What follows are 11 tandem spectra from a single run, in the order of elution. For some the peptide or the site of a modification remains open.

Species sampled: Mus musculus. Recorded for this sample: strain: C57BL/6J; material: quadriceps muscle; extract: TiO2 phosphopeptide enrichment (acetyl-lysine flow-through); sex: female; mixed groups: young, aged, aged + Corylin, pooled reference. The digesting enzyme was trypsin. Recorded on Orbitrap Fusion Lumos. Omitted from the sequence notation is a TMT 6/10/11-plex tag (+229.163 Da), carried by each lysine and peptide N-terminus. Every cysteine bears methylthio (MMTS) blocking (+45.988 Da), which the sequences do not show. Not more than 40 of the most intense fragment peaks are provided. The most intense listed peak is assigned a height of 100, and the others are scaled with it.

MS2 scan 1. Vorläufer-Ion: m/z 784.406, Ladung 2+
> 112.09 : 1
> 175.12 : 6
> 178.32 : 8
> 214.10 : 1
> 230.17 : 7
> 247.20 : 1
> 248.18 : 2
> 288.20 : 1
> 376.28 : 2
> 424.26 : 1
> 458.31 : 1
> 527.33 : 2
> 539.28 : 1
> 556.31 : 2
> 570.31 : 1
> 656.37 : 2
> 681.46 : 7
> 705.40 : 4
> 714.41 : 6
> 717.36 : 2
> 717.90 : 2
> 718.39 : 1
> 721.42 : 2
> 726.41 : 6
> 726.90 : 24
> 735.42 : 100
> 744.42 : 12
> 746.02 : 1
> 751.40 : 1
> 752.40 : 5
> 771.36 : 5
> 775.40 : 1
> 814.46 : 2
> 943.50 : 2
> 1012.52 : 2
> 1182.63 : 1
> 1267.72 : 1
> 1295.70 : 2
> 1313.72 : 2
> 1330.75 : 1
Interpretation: EGRLEES(+79.97)VALR 95%
Cleavages seen: 5 of 10; Protein's organism: Mus musculus
Peak annotations:
ion	m/z
y1	175.12
y2	288.20
y4	458.31
b5	814.46
b6	943.50
y5-H3PO4	527.33
y6-H3PO4	656.37
y10-H3PO4++	556.31
b7-H3PO4	1012.52
b9-H3PO4	1182.63
b10-H3PO4	1295.70
parent-H3PO4++	735.42
parent-H2O++	775.40
imm. R-NH3	112.09
intact tag	230.17

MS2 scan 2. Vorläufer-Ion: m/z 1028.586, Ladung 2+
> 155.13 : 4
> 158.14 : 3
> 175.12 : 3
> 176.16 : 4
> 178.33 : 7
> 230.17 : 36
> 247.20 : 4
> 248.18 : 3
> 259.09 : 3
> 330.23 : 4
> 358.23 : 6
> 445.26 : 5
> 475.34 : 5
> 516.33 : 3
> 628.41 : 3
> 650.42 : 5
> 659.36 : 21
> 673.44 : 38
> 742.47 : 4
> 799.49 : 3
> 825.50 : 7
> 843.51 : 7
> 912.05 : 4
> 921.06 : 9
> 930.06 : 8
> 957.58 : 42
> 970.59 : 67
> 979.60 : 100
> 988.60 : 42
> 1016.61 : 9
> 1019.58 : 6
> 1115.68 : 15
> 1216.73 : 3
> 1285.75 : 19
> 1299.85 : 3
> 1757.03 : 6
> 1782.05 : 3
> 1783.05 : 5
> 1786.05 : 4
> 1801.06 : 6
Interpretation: QSVDKVTS(+79.97)PTKV 99%
Cleavages seen: 8 of 11; Protein's organism: Mus musculus
Peak annotations:
ion	m/z
y2	475.34
y4	673.44
b1	358.23
b2	445.26
b4	659.36
b5	1016.61
b6	1115.68
b7	1216.73
y5-H3PO4	742.47
y6-H3PO4	843.51
y8-H3PO4	1299.85
y8-H3PO4++	650.42
b8-H3PO4	1285.75
b11-H3PO4++	921.06
a1	330.23
a3	516.33
parent-H3PO4++	979.60
parent-H2O++	1019.58
intact tag	230.17

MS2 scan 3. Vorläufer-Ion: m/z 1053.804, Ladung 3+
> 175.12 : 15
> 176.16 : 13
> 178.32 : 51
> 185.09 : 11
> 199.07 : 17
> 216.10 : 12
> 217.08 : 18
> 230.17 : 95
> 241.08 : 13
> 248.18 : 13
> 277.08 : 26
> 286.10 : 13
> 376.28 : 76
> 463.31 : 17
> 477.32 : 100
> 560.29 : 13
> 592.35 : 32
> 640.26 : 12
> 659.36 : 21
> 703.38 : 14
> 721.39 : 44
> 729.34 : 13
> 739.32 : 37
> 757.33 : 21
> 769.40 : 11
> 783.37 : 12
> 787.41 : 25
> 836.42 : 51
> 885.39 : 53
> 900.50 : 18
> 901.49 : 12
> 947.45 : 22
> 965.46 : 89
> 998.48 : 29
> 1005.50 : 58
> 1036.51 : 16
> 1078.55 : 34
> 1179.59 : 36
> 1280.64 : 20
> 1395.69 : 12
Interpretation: SS(+79.97)SSVQLM(+15.99)ESSESTNTTIEDEDTK 40%; SSS(+79.97)SVQLM(+15.99)ESSESTNTTIEDEDTK 30%; S(+79.97)SSSVQLM(+15.99)ESSESTNTTIEDEDTK 20%
Protein's organism: Mus musculus
Peak annotations (first sequence):
ion	m/z
y1	376.28
y2	477.32
y3	592.35
y4	721.39
y5	836.42
y6	965.46
y7	1078.55
y8	1179.59
y9	1280.64
b5	757.33
b6	885.39
b7	998.48
y4-H2O	703.38
y6-H2O	947.45
y12-NH3++	783.37
b4-H3PO4	560.29
b4-H2O	640.26
b5-H3PO4	659.36
b5-H2O	739.32
b6-H3PO4	787.41
b7-H3PO4	900.50
a5	729.34
int ES-H2O	199.07
int TN	216.10
int ES	217.08
int M(+15.99)E	277.08
intact tag	230.17

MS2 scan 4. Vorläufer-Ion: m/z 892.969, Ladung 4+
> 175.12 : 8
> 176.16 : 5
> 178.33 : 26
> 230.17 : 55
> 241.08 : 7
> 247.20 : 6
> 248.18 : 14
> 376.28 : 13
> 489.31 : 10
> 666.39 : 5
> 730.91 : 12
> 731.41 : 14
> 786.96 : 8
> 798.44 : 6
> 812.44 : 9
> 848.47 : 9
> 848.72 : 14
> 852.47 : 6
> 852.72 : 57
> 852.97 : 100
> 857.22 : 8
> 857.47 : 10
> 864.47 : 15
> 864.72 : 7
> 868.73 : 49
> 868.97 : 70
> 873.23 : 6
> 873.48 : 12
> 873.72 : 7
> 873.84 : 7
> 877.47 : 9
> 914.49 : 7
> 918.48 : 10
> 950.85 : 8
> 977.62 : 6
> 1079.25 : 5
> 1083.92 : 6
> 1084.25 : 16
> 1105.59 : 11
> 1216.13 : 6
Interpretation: LNYKPQEEYPDLS(+79.97)KHNNHM(+15.99)AK 80%; LNYKPQEEY(+79.97)PDLSKHNNHM(+15.99)AK 5%
Protein's organism: Mus musculus
Peak annotations (first sequence):
ion	m/z
y1	376.28
y4	731.41
b4	977.62
b4++	489.31
b7++	666.39
b8++	730.91
b9++	812.44
b11++	918.48
intact tag	230.17

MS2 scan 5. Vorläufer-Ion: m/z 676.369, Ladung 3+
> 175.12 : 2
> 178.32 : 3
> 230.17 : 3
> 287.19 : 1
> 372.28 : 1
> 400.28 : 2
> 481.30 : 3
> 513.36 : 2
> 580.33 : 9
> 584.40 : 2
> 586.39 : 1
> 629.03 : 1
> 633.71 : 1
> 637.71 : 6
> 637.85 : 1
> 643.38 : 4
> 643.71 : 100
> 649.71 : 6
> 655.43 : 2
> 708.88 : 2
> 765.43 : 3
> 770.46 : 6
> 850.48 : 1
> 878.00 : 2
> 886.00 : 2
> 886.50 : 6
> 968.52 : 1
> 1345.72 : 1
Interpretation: GILAADES(+79.97)TGSIAKR 95%
Cleavages seen: 8 of 14
Peak annotations:
ion	m/z
y1	175.12
y7++	481.30
b1	287.19
b2	400.28
b3	513.36
b4	584.40
b5	655.43
b6	770.46
y3-NH3	586.39
y9-H3PO4++	580.33
y10-H3PO4++	637.85
y11-H3PO4	1345.72
y12-H3PO4++	708.88
y13-H3PO4++	765.43
b8-H3PO4	968.52
b14-H3PO4++	878.00
a2	372.28
parent-H3PO4+++	643.71
intact tag	230.17

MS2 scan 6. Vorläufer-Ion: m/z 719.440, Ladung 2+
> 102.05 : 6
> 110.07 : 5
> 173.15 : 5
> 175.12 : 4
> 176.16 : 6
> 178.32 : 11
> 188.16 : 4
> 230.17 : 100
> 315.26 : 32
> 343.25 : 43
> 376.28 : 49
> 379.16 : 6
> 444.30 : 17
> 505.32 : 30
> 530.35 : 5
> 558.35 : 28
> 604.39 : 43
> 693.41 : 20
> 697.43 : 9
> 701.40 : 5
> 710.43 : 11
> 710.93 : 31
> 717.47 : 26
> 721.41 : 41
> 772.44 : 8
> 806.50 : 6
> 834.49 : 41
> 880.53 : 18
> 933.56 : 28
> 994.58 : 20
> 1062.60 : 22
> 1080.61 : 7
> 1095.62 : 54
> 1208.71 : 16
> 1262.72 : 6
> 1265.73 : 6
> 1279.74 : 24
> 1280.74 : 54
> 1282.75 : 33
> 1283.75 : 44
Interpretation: ITNYIVEK 98%
Cleavages seen: 7 of 7; Protein's organism: Mus musculus
Peak annotations:
ion	m/z
y1	376.28
y2	505.32
y3	604.39
y4	717.47
y5	880.53
y6	994.58
y7	1095.62
b1	343.25
b2	444.30
b3	558.35
b4	721.41
b5	834.49
b6	933.56
b7	1062.60
a1	315.26
a3	530.35
a4	693.41
a5	806.50
parent-H2O++	710.43
parent-NH3++	710.93
int TNY	379.16
imm. E	102.05
intact tag	230.17

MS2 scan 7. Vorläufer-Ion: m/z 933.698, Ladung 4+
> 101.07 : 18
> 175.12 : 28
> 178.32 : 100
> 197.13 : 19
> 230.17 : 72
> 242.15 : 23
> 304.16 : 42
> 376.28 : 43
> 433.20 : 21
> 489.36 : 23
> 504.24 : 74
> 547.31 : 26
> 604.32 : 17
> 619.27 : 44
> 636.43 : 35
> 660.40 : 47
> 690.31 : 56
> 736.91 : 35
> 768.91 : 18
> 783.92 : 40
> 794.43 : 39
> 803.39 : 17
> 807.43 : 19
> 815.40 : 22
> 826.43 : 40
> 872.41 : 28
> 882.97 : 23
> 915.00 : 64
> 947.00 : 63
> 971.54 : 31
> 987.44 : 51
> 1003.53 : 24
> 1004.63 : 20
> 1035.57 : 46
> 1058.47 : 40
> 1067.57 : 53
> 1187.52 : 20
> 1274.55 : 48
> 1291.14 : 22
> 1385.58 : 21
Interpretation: M(+15.99)VALM(+15.99)QEKNDLQLQVQSEADS(+79.97)LADAEER 90%
Cleavages seen: 10 of 27; Protein's organism: Mus musculus
Peak annotations:
ion	m/z
y1	175.12
y2	304.16
y3	433.20
y4	504.24
y5	619.27
y6	690.31
y7	803.39
b3	547.31
b4	660.40
b5	807.43
y8-H3PO4	872.41
y9-H3PO4	987.44
y10-H3PO4	1058.47
y11-H3PO4	1187.52
y12-H3PO4	1274.55
imm. Q	101.07
intact tag	230.17

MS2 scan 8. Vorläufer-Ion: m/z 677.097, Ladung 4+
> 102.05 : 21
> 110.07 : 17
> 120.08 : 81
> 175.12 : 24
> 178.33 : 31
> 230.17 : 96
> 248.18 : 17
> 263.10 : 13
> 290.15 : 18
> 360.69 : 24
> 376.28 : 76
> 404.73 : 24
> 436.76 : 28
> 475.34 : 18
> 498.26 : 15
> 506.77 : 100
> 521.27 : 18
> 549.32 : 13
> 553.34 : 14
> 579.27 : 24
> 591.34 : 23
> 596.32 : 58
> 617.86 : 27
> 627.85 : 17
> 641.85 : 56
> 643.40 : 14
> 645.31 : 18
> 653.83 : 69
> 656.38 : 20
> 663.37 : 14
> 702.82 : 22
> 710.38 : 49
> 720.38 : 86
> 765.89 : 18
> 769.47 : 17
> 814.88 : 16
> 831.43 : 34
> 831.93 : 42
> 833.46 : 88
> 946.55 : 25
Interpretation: TM(+15.99)LELLNQLDGFDS(+79.97)RGDVK 99%
Cleavages seen: 8 of 18; Protein's organism: Mus musculus
Peak annotations:
ion	m/z
y1	376.28
y2	475.34
y9++	645.31
y10++	702.82
b3	591.34
b4	720.38
b5	833.46
b6	946.55
y6-H3PO4++	436.76
y9-H3PO4++	596.32
y10-H3PO4++	653.83
y11-H3PO4++	710.38
y12-NH3++	814.88
y13-H3PO4++	831.43
b4-CH4SO	656.38
b5-CH4SO	769.47
int FD	263.10
imm. E	102.05
imm. F	120.08
intact tag	230.17
y13-H3PO4++ iso1	831.93

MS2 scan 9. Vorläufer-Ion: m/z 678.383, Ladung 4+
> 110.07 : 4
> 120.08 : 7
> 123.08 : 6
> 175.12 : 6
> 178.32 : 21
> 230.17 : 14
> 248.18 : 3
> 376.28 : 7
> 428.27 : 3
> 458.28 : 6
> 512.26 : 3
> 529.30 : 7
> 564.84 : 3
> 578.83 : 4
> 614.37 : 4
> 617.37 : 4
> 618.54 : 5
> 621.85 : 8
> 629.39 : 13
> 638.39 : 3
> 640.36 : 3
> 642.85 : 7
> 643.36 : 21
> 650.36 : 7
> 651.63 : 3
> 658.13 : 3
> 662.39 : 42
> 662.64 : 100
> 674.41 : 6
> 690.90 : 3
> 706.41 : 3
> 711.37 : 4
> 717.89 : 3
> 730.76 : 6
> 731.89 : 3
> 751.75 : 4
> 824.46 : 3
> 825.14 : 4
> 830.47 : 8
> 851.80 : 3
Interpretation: LDLAGRDLTDYLM(+15.99)KILTER 55%
Peak annotations:
ion	m/z
y1	175.12
y9++	706.41
y17+++	751.75
b2	458.28
b6++	428.27
b10++	650.36
b11++	731.89
y9-CH4SO++	674.41
parent-CH4SO++++	662.39
intact tag	230.17
parent-CH4SO++++ iso1	662.64

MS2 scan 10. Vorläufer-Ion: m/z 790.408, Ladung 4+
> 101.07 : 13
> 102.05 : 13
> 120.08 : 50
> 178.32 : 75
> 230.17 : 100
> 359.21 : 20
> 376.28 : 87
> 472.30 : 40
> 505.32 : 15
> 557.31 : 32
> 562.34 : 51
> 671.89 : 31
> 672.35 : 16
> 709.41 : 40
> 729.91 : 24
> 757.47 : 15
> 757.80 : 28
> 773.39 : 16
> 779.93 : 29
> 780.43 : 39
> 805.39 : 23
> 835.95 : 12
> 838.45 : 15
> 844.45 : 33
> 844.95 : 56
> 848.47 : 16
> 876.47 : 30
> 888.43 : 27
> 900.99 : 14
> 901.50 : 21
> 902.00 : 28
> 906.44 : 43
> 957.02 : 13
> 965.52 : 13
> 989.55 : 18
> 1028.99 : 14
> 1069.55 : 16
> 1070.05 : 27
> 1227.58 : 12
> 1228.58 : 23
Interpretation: ELWDT(+79.97)LYQLETDKFEFGEK 60%; ELWDTLY(+79.97)QLETDKFEFGEK 25%
Protein's organism: Mus musculus
Peak annotations (first sequence):
ion	m/z
y1	376.28
y2	505.32
y3	562.34
y4	709.41
y5	838.45
y7++	671.89
y9++	779.93
y10++	844.45
y11++	900.99
b1	359.21
b2	472.30
imm. Q	101.07
imm. E	102.05
imm. F	120.08
intact tag	230.17
y9++ iso1	780.43
y10++ iso1	844.95
y11++ iso1	901.50
y11++ iso2	902.00

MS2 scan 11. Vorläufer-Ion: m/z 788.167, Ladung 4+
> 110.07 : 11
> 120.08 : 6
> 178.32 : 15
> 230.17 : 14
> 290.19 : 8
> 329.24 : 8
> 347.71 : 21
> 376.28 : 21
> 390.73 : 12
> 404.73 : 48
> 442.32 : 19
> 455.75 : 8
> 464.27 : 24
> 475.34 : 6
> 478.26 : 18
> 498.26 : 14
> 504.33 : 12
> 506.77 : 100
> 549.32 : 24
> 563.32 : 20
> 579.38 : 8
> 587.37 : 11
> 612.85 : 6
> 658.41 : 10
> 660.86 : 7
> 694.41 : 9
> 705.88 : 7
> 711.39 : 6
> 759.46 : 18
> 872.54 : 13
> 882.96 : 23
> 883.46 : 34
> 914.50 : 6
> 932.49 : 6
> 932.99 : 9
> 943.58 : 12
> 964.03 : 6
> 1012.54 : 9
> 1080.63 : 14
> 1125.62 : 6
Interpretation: VIHDNFGIVEGLM(+15.99)TTVHAITAT(+79.97)QK 95%
Cleavages seen: 12 of 23
Peak annotations:
ion	m/z
y1	376.28
y2	504.33
b1	329.24
b2	442.32
b3	579.38
b3++	290.19
b4	694.41
b4++	347.71
b5++	404.73
b6++	478.26
b7	1012.54
b7++	506.77
b8	1125.62
b8++	563.32
b9++	612.85
b11++	705.88
y3-H3PO4	587.37
y4-H3PO4	658.41
y5-H3PO4	759.46
y6-H3PO4	872.54
y7-H3PO4	943.58
y8-H3PO4	1080.63
y15-H3PO4++	914.50
y16-H3PO4++	964.03
b7-NH3++	498.26
imm. H	110.07
imm. F	120.08
intact tag	230.17